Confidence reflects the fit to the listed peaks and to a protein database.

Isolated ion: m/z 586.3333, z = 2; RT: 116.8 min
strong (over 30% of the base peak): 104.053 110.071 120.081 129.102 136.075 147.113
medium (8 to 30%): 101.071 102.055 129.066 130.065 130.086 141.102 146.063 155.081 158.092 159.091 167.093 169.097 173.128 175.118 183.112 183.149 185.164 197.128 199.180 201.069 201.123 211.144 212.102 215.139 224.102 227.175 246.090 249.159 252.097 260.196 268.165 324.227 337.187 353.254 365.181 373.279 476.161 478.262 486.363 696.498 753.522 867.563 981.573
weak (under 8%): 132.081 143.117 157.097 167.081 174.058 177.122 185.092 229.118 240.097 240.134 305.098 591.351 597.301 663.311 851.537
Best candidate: (ac)-MMNGPIILLK (0.99)
Monoisotopic mass: 1170.6505 Da
Mass error: +1.3 ppm
Intensity explained: 35%
Backbone bonds with an ion: 8 of 9
Source protein: T-complex protein 1 subunit eta (Bm1_22985, A0A8L7SQF4)
Location: 1-10
Order not shown by the fragments: P5-I6
Annotation: M immonium (104.053), y1-H2O (129.102), y1-NH3 (130.086), a1 (146.063), y1 (147.113), b1 (174.058), y2 (260.196), internal-GPI (268.165), b2 (305.098), internal-PII (324.227), y3 (373.279), b4 (476.161), y4 (486.363), y6 (696.498), y7 (753.522), y8 (867.563), y9-NH3 (981.573)

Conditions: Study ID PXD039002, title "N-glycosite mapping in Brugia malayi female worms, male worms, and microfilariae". Material from Brugia malayi was analysed. The sample: material: microfilariae; time: microfilariae; treatment: PNGase F deglycosylation in 18O water; extract: total tryptic peptides (no enrichment). Digest: trypsin. Which instrument and fragmentation? Q Exactive and HCD.